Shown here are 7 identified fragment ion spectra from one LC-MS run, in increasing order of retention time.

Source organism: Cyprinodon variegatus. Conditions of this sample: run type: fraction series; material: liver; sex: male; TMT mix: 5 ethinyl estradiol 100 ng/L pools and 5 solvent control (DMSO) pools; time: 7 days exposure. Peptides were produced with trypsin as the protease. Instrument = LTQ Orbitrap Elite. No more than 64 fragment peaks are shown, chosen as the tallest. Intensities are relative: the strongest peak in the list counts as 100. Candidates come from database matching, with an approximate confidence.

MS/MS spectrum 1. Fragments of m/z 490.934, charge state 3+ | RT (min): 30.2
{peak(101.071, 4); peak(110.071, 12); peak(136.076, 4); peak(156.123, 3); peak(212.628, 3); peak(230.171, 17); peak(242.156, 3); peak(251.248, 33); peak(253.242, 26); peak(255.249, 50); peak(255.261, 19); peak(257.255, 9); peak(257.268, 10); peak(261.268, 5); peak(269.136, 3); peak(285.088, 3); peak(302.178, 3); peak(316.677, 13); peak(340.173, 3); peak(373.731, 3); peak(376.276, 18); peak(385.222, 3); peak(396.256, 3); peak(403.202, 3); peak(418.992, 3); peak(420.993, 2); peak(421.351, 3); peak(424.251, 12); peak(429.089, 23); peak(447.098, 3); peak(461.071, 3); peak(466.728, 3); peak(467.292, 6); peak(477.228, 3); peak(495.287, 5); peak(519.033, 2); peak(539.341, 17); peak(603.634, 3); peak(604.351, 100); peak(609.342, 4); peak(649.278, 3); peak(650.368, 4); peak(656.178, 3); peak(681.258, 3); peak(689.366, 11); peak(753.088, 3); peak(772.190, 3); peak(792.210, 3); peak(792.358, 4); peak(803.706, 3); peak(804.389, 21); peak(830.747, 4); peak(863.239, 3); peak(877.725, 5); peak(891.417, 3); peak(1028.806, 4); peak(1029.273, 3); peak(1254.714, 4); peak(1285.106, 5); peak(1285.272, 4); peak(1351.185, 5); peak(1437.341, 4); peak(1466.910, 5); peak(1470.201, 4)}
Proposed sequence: (tmt)-H(cam)AHGDQYK(tmt)
Posterior probability: 90%
Also possible: none found
Backbone bonds with an ion: 7 of 7
Peak identities:
  101.071 Q immonium
  110.071 H immonium
  136.076 Y immonium
  212.628 b1^2+
  230.171 tag ion
  316.677 b3^2+
  376.276 y1
  396.256 a1
  424.251 b1
  466.728 b6^2+
  467.292 a2
  495.287 b2
  539.341 y2
  604.351 a3
  650.368 y3-17
  689.366 b4
  804.389 b5

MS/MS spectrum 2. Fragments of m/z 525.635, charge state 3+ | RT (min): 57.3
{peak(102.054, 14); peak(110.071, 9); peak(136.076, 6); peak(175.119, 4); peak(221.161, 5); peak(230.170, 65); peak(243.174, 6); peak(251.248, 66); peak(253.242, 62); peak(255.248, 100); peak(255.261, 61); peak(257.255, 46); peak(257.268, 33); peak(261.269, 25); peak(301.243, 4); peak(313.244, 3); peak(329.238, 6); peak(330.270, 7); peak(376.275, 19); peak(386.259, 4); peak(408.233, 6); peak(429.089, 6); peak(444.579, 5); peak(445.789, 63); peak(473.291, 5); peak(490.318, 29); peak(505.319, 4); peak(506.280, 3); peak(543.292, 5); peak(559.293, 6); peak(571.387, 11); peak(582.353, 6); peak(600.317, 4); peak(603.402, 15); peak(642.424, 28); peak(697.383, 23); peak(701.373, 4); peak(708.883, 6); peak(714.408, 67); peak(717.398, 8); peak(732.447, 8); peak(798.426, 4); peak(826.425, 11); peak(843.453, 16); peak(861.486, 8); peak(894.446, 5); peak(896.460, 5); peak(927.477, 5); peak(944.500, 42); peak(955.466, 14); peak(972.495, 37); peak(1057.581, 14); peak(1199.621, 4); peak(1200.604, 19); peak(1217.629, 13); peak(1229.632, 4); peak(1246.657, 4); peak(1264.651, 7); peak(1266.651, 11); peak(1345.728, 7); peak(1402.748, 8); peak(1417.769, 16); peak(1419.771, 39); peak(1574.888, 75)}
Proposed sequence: (tmt)-VRNDEELNK(tmt)
Posterior probability: 99%
Also possible: none found
Backbone bonds with an ion: 7 of 8
Peak identities:
  102.054 E immonium
  230.170 tag ion
  243.174 b2^2+
  301.243 a1
  329.238 b1
  376.275 y1
  473.291 y2-17
  490.318 y2
  543.292 b7^2+
  571.387 a3
  582.353 b3-17
  600.317 b8^2+
  603.402 y3
  697.383 b4-17
  714.408 b4
  732.447 y4
  826.425 b5-17
  843.453 b5
  861.486 y5
  944.500 a6
  955.466 b6-17
  972.495 b6
  1199.621 b8
  1229.632 y8-17
  1246.657 y8
  1574.888 precursor

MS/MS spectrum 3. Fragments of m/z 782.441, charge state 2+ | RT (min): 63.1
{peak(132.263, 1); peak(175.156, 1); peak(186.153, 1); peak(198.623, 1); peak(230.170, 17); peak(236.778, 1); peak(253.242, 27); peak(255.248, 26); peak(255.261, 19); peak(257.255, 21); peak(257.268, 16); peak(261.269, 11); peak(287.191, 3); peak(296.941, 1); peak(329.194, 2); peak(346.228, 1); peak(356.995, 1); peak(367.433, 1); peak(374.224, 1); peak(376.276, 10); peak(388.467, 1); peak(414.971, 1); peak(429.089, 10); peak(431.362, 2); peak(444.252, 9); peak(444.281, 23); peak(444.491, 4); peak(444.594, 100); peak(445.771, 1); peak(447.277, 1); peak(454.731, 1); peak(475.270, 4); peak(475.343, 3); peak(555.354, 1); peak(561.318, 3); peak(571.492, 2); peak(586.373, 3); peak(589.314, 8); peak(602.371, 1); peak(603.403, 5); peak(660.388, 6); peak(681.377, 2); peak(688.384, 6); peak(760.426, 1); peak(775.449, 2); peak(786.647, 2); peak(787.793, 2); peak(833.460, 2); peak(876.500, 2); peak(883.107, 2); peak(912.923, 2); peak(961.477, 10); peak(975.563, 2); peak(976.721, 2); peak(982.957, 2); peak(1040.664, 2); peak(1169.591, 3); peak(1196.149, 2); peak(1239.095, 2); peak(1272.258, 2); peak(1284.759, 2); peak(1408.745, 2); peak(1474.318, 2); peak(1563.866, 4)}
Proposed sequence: (tmt)-GSTNVTGDQVK(tmt)
Posterior probability: 90%
Also possible: none found
Backbone bonds with an ion: 9 of 10
Peak identities:
  230.170 tag ion
  287.191 b1
  346.228 a2
  374.224 b2
  376.276 y1
  447.277 a3
  475.270 b3
  475.343 y2
  561.318 a4
  586.373 y3-17
  589.314 b4
  603.403 y3
  660.388 a5
  688.384 b5
  775.449 y5
  876.500 y6
  961.477 b8
  975.563 y7
  1563.866 precursor

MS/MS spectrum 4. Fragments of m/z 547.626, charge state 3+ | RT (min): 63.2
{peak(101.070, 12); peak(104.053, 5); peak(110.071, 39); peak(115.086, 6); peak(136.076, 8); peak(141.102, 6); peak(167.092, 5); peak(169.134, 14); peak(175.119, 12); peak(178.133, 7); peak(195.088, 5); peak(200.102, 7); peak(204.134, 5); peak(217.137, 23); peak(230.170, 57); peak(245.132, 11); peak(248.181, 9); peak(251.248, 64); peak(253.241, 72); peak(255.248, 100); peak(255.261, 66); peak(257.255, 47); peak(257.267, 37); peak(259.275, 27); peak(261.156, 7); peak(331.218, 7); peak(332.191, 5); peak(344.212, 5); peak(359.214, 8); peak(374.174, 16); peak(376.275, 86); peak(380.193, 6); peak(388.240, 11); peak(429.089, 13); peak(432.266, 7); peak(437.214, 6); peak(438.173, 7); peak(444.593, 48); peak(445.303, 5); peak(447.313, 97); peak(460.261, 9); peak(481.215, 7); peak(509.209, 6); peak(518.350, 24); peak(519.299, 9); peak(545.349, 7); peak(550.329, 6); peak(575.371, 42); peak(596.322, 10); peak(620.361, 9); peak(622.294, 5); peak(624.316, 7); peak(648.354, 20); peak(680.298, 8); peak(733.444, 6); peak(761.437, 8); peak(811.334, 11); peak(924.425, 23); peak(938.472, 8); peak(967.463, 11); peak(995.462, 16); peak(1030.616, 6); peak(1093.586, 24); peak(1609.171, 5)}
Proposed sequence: LMELHGEGGAAGAAK(tmt)
Posterior probability: 99%
Also possible: none found
Backbone bonds with an ion: 9 of 14
Peak identities:
  104.053 M immonium
  110.071 H immonium
  200.102 int GAA
  217.137 a2
  230.170 tag ion
  245.132 b2
  374.174 b3
  376.275 y1
  380.193 int ELH
  437.214 int ELHG
  447.313 y2
  518.350 y3
  575.371 y4
  596.322 a5
  624.316 b5
  924.425 b9
  967.463 a10
  995.462 b10

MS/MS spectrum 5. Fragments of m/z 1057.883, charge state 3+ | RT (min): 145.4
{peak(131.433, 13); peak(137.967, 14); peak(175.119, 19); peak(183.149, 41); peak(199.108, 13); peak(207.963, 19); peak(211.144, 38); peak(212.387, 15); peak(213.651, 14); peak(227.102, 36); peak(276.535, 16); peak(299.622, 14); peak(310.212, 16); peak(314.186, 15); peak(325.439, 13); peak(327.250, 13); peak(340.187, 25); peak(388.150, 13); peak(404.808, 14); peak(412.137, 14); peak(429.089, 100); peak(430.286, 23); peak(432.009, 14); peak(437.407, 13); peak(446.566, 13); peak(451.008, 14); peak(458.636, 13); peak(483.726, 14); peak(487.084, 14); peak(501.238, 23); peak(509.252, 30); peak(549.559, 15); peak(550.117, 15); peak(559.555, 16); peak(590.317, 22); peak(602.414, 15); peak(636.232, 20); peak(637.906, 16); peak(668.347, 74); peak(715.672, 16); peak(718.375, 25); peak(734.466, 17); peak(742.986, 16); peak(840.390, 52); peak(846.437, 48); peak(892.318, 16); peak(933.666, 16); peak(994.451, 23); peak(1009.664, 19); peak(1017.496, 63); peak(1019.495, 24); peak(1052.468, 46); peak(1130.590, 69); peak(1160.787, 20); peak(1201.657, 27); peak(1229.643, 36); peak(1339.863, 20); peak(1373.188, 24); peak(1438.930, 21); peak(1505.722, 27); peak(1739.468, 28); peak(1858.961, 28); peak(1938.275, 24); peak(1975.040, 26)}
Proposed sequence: (tmt)-SIC(cam)QQNGLVPIVEPEILPDGDHDLQR
Posterior probability: 90%
Also possible: none found
Backbone bonds with an ion: 11 of 25
Peak identities:
  175.119 y1
  310.212 int LVP
  340.187 int PEI
  430.286 b2
  590.317 b3
  668.347 y5
  718.375 b4
  840.390 y7
  846.437 b5
  1017.496 b7
  1052.468 y9
  1130.590 b8
  1201.657 a9
  1229.643 b9

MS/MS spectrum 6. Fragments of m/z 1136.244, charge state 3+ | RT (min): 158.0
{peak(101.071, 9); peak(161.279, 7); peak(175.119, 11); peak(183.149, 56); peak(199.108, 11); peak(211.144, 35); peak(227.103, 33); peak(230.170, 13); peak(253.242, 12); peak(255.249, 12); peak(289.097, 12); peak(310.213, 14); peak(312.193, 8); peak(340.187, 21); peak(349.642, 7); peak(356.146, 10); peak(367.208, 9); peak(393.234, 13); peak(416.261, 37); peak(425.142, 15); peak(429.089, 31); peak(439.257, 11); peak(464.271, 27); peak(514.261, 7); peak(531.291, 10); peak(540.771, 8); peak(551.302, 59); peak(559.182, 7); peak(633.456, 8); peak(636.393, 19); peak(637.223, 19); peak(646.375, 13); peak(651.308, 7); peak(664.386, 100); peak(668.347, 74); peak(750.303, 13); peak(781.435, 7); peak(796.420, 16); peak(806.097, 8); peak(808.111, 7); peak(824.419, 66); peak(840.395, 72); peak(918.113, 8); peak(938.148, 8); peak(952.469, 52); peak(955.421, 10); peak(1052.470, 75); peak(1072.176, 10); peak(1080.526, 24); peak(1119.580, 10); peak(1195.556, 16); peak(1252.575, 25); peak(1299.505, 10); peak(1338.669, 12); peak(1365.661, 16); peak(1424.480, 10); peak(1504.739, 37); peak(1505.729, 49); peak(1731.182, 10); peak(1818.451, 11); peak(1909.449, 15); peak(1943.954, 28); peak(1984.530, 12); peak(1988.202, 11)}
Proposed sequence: (tmt)-YASIC(cam)QQN(deam)GLVPIVEPEILPDGDHDLQR
Posterior probability: 99%
Also possible: none found
Backbone bonds with an ion: 18 of 27
Peak identities:
  101.071 Q immonium
  175.119 y1
  183.149 int PI-28
  199.108 int EP-28
  211.144 int PI
  227.103 int EP
  230.170 tag ion
  289.097 int C(cam)Q
  310.213 int LVP
  340.187 int PEI
  356.146 int EPE
  393.234 b1
  416.261 y3
  425.142 int DGDH
  439.257 int PIVE
  464.271 b2
  514.261 y4-17
  531.291 y4
  551.302 b3
  636.393 a4
  637.223 int PDGDHD
  646.375 b4-18
  651.308 y5-17
  664.386 b4
  668.347 y5
  796.420 a5
  824.419 b5
  840.395 y7
  952.469 b6
  955.421 y8
  1052.470 y9
  1080.526 b7
  1195.556 b8
  1252.575 b9
  1365.661 b10
  1504.739 y13

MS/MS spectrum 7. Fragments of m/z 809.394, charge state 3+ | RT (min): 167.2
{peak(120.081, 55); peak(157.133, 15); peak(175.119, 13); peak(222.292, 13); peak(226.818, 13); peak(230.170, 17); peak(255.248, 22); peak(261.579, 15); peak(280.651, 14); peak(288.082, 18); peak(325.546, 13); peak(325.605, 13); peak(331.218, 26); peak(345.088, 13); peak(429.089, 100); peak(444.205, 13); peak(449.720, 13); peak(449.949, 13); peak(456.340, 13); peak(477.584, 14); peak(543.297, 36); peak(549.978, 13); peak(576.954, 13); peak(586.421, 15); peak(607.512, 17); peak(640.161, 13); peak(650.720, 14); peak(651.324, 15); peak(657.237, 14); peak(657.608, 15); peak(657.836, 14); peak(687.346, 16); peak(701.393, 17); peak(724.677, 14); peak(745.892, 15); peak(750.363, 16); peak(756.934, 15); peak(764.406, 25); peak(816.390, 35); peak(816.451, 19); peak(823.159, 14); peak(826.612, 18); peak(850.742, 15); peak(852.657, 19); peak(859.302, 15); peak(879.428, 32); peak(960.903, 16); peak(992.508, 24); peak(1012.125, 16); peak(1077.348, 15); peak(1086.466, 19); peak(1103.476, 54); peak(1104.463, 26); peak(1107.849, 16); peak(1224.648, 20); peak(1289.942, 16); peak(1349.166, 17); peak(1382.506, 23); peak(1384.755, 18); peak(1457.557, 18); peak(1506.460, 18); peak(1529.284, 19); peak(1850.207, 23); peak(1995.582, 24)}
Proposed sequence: (tmt)-TPDGSEN(deam)GDFLALDLGGTNFR
Posterior probability: 90%
Also possible: none found
Backbone bonds with an ion: 10 of 20
Peak identities:
  120.081 F immonium
  175.119 y1
  230.170 tag ion
  288.082 int N(deam)GD
  331.218 b1
  543.297 b3
  651.324 y6
  687.346 b5
  764.406 y7
  816.390 b6
  879.428 y8
  992.508 y9
  1103.476 b9